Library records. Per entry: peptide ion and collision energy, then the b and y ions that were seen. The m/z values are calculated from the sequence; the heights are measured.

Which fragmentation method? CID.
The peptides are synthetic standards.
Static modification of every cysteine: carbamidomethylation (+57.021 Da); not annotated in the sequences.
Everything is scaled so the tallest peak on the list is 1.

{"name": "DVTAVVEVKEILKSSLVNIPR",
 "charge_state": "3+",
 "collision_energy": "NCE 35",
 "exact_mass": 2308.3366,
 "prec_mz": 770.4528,
 "productMz": [272.172,316.150,385.256,387.187,486.256,499.299,507.309,563.851,585.324,598.367,620.393,684.914,711.451,712.922,714.367,748.962,756.438,798.483,799.954,813.435,856.496,863.017,885.515,912.551,941.530,962.086,963.051,997.604,1013.610,1019.593,1048.128,1070.573,1126.694,1183.657,1239.778,1296.741,1368.821],
 "I": [0.06,0.03,0.03,0.08,0.09,0.12,0.09,0.04,0.04,0.24,0.06,0.07,0.13,0.08,0.06,0.12,0.05,0.33,0.11,0.06,0.02,0.37,0.52,1.00,0.01,0.58,0.20,0.35,0.11,0.04,0.57,0.06,0.05,0.07,0.01,0.08,0.01],
 "label": ["y2+","b3+","y3+","b4+","b5+","y4+","y9++","y10++","b6+","y5+","y11++","y12++","y6+","b13++","b7+","y13++","b14++","y7+","b15++","b8+","b16++","y15++","y8+","y16++","b9+","y17++","b18++","y18++","y9+","b19++","y19++","b10+","y10+","b11+","y11+","b12+","y12+"]}

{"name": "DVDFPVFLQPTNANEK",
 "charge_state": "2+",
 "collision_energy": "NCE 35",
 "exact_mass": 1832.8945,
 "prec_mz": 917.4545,
 "productMz": [330.130,390.198,461.235,477.198,574.251,575.278,673.319,676.326,679.359,752.893,773.379,810.407,820.388,901.437,933.472,1014.521,1061.530,1161.590,1259.631,1260.658,1357.711,1373.674,1444.711,1687.796],
 "I": [0.07,0.03,0.03,0.07,0.03,0.04,0.10,0.01,0.28,0.25,1.00,0.08,0.11,0.35,0.19,0.24,0.44,0.34,0.02,0.04,0.44,0.01,0.02,0.02],
 "label": ["b3+","y3+","y4+","b4+","b5+","y5+","b6+","y6+","y12++","y13++","y7+","y14++","b7+","y8+","b8+","y9+","b9+","y10+","b11+","y11+","y12+","b12+","b13+","b15+"]}

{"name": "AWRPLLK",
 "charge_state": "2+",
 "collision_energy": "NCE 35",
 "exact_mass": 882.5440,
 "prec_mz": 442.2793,
 "productMz": [147.113,258.124,260.197,312.684,313.721,369.227,373.281,406.761,414.225,470.334,511.278,624.362,626.435,737.446,812.514],
 "I": [0.19,0.09,0.10,0.03,0.05,0.07,0.03,0.13,0.47,0.18,0.03,0.31,0.19,1.00,0.01],
 "label": ["y1+","b2+","y2+","b5++","y5++","b6++","y3+","y6++","b3+","y4+","b4+","b5+","y5+","b6+","y6+"]}